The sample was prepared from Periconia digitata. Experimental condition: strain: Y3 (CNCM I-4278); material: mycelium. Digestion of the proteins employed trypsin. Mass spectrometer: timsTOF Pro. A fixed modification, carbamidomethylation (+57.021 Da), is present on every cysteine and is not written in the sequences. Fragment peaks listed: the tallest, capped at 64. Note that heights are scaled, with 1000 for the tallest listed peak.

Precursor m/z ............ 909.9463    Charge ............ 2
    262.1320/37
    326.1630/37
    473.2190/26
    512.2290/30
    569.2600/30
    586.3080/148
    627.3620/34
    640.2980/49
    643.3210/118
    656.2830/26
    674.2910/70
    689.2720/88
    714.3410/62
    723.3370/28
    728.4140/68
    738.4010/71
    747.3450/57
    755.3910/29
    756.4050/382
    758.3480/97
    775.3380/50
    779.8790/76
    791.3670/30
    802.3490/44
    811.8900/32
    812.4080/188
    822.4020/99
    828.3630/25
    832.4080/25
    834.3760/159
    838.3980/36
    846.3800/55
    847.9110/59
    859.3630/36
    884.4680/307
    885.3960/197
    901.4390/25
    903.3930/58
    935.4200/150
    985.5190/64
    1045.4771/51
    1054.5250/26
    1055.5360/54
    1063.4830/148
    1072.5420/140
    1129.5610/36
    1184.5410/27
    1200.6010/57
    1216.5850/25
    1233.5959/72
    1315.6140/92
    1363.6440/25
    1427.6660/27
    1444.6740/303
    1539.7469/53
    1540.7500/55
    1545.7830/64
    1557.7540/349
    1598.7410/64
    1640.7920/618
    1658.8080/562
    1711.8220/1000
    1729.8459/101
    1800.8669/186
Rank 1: ITELEGLQTSGADEITAA
Probability: 99%
PTMs: none; Formula: C76H127N19O32; Error: -6.3 ppm; Share of listed intensity explained: 73%; Cleavages seen: 13 of 17; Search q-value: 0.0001; Protein match: Uncharacterized protein (PDIGIT_LOCUS7175, A0A9W4UFV2); Position in protein: 581-598; Protein's organism: Periconia digitata
Fragment assignments:
b_3-H2O	326.16
internal-TELE	473.22
b_5	586.31
b_6	643.32
a_7	728.41
b_7-H2O	738.40
y_8	747.35
b_7	756.41
y_9	834.38
b_8	884.47
parent-NH3^2	901.44
y_10	935.42
b_9	985.52
y_11-H2O	1045.48
b_10-H2O	1054.53
b_10-NH3	1055.54
y_11	1063.48
b_10	1072.54
b_11	1129.56
b_12	1200.60
y_13-NH3	1216.59
y_13	1233.60
b_13	1315.61
b_14-NH3	1427.67
b_14	1444.67
b_15-H2O	1539.75
b_15-NH3	1540.75
b_15	1557.75
b_16-H2O	1640.79
b_16	1658.81
b_17-H2O	1711.82
b_17	1729.85